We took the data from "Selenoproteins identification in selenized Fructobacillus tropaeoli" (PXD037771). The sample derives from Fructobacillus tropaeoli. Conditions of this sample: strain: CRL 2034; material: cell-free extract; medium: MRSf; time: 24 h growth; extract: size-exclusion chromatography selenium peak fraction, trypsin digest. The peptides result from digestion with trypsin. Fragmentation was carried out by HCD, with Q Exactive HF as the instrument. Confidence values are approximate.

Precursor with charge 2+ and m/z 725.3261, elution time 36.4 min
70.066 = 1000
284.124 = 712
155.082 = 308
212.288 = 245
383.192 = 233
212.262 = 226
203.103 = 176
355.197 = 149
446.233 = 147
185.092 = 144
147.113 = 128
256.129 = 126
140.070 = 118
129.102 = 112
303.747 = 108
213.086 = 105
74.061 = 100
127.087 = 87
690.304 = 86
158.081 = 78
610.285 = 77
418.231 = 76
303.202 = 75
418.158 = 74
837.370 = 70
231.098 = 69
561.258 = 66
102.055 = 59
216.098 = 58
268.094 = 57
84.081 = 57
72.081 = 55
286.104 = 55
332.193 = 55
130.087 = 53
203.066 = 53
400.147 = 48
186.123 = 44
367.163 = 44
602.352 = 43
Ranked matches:
1. ETPGEVFEDNGQK, probability 99%
Modifications: none
Theoretical neutral mass: 1448.6420 Da
Share of listed intensity explained: 63%
Cleavages seen: 7 of 12
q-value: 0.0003
Neutral mass: 1448.638 Da
Fragment assignments:
70.066 = 1000 = imm. P
284.124 = 712 = PGE internal
155.082 = 308 = ?
212.288 = 245 = ?
383.192 = 233 = PGEV internal
212.262 = 226 = ?
203.103 = 176 = a2
355.197 = 149 = ?
446.233 = 147 = y4
185.092 = 144 = ?
147.113 = 128 = y1
256.129 = 126 = TPG internal
140.070 = 118 = ?
129.102 = 112 = y1-H2O
303.747 = 108 = ?
213.086 = 105 = b2-H2O
74.061 = 100 = imm. T
127.087 = 87 = ?
690.304 = 86 = y6
158.081 = 78 = ?
610.285 = 77 = y11²⁺
418.231 = 76 = ?
303.202 = 75 = ?
418.158 = 74 = ?
837.370 = 70 = y7
231.098 = 69 = b2
561.258 = 66 = y5
102.055 = 59 = a1
216.098 = 58 = ?
268.094 = 57 = ?
84.081 = 57 = imm. K-NH3
72.081 = 55 = imm. V
286.104 = 55 = ?
332.193 = 55 = y3
130.087 = 53 = y1-NH3
203.066 = 53 = ?
400.147 = 48 = ?
186.123 = 44 = ?
367.163 = 44 = b4-H2O
602.352 = 43 = ?